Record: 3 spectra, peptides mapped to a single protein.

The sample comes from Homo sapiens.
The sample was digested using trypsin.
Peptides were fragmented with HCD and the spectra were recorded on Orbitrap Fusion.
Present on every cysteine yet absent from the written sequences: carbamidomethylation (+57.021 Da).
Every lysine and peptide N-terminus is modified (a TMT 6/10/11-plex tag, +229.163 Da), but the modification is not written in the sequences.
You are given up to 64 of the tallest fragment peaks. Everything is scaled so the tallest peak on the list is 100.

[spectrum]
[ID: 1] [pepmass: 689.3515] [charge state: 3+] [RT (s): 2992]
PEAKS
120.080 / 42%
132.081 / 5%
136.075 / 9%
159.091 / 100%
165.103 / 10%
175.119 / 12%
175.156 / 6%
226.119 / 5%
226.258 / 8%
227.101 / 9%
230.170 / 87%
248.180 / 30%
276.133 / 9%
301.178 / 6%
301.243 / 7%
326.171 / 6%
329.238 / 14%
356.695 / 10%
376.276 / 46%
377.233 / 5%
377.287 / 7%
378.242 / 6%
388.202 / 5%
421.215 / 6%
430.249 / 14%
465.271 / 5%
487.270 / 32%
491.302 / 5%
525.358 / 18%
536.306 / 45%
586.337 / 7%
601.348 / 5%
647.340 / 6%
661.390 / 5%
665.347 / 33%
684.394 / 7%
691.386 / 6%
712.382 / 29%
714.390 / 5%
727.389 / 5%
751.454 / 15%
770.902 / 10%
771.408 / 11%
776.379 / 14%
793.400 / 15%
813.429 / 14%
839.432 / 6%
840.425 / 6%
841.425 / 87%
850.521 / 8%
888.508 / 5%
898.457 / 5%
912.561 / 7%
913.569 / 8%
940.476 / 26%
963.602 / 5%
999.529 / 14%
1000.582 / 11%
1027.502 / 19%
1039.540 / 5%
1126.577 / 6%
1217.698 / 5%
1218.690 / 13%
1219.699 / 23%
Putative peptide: AEGPQEWVFQECK, secure, 99%
Peak labels: y1 at 376.276, y2 at 536.306, y3 at 665.347, y4 at 793.400, y5 at 940.476, y6 at 1039.540, b2 at 430.249, b3 at 487.270, b5 at 712.382, b6 at 841.425, b7 at 1027.502, b8 at 1126.577, y3-H2O at 647.340, y4-NH3 at 776.379, y4-H2O²⁺ at 388.202, a6 at 813.429, internal PQ at 226.119, internal FQ at 276.133, imm(F) at 120.080, imm(W) at 159.091, tag ion at 230.170

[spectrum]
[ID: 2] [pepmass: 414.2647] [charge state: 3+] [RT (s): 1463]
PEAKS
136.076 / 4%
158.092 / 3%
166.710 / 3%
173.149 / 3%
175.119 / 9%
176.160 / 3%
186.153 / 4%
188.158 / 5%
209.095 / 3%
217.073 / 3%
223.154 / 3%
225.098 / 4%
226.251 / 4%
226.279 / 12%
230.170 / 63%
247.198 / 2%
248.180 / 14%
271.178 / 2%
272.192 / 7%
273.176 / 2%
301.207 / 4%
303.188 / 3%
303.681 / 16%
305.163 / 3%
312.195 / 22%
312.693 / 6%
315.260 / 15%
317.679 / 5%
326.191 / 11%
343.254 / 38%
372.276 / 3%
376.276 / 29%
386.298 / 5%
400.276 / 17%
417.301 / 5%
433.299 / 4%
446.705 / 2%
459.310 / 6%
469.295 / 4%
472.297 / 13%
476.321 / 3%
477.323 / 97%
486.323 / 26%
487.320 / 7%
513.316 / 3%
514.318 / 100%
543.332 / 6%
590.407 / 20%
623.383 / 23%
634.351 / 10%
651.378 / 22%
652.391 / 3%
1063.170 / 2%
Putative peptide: IGNHITK, secure, 99%
Peak labels: y1 at 376.276, y2 at 477.323, y3 at 590.407, b1 at 343.254, b2 at 400.276, b3 at 514.318, b4 at 651.378, b4²⁺ at 326.191, y2-H2O at 459.310, b4-NH3 at 634.351, b4-NH3²⁺ at 317.679, a1 at 315.260, a3 at 486.323, a4 at 623.383, tag ion at 230.170

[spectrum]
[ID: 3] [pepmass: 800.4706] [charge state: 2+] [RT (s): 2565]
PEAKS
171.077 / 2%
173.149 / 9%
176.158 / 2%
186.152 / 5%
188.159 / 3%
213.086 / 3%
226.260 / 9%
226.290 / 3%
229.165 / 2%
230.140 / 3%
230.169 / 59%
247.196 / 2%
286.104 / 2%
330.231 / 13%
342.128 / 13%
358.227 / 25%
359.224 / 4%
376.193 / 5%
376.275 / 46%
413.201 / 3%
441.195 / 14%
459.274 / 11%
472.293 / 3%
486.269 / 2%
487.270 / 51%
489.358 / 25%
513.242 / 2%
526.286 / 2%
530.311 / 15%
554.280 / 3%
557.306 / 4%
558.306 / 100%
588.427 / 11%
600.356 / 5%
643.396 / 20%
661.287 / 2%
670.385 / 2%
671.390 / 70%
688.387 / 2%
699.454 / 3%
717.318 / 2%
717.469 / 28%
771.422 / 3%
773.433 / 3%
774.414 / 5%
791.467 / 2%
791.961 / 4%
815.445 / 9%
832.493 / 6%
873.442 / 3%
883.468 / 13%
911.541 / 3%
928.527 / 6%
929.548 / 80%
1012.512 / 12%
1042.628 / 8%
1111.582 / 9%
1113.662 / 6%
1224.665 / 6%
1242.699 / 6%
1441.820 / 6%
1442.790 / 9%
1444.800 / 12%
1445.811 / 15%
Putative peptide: QEAIPDEVIK, secure, 99%
Peak labels: y1 at 376.275, y2 at 489.358, y3 at 588.427, y4 at 717.469, y5 at 832.493, y6 at 929.548, y7 at 1042.628, y8 at 1113.662, y9 at 1242.699, b1 at 358.227, b2 at 487.270, b3 at 558.306, b4 at 671.390, b6 at 883.468, b7 at 1012.512, b8 at 1111.582, b9 at 1224.665, y4-H2O at 699.454, y6-H2O at 911.541, a1 at 330.231, a2 at 459.274, a3 at 530.311, a4 at 643.396, p-H2O²⁺ at 791.467, p-NH3²⁺ at 791.961, internal PD at 213.086, internal PDE at 342.128, internal PDEV at 441.195, internal PDEVI at 554.280, tag ion at 230.169

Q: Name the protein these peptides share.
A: Insulin-degrading enzyme (IDE, P14735).

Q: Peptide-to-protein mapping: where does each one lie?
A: IGNHITK (50-56), AEGPQEWVFQECK (403-415), QEAIPDEVIK (502-511).

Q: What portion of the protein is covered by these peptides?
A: 30 of 1019 amino acid residues (3%).